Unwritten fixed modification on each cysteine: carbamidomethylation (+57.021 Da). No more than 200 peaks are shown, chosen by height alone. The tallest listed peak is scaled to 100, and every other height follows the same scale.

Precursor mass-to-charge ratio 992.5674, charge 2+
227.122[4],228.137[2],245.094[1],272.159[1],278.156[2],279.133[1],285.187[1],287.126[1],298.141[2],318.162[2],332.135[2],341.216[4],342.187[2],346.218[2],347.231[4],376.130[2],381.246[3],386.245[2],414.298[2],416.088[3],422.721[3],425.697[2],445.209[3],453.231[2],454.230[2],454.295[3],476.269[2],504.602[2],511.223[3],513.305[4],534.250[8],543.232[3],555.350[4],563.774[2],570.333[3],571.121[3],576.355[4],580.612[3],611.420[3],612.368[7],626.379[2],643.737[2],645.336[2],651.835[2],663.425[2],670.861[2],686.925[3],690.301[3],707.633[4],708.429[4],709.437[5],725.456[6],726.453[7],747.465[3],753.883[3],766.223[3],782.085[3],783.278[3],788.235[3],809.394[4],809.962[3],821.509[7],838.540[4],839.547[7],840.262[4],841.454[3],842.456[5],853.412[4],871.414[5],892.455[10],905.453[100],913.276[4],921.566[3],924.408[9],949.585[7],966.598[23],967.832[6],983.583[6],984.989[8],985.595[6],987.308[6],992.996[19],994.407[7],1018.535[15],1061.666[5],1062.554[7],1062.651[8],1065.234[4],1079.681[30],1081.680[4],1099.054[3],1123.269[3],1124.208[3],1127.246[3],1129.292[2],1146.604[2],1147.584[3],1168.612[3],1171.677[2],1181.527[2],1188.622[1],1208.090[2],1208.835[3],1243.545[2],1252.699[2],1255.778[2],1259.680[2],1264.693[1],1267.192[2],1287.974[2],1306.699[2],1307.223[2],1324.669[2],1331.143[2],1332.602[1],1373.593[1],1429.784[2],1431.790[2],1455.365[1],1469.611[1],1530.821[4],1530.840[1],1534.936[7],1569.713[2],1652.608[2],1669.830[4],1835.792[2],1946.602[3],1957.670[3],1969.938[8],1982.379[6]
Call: LNLLTGLLQLPPELM(ox)FR
Match confidence: near certain
Also possible: n/a
Modified residues: oxidation on M15
Formula: C92H154N22O24S
Calculated mass: 1983.1227 Da
Backbone bonds with an ion: 9 of 16
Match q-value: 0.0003
Protein match: 2-oxoadipate dehydrogenase complex component E1 (Dhtkd1, A2ATU0)
Location: 228-244
Taxon: Mus musculus
Precursor neutral mass: 1983.120 Da
Peaks accounted for:
228.137,b_2
272.159,internal LTG
341.216,b_3
454.295,b_4
555.350,b_5
612.368,b_6
708.429,b_7-NH3
725.456,b_7
821.509,b_8-NH3
838.540,b_8
841.454,y_7-CH4SO
905.453,y_7
966.598,b_9
1018.535,y_8
1061.666,b_10-H2O
1062.651,b_10-NH3
1079.681,b_10
1146.604,y_9
1255.778,b_12-H2O
1259.680,y_10
1429.784,y_12
1530.821,y_13

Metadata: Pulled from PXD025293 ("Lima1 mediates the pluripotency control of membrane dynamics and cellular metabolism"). The sample under study is from Mus musculus. Experimental condition: treatment: proximity-dependent biotinylation of Lima1 interactors; extract: anti-biotin antibody enrichment of biotinylated peptides. Peptides were generated by digestion with trypsin. For these measurements the instrument was timsTOF Pro. Multiply charged fragments may be listed at their singly charged m/z, since the data were charge-deconvoluted.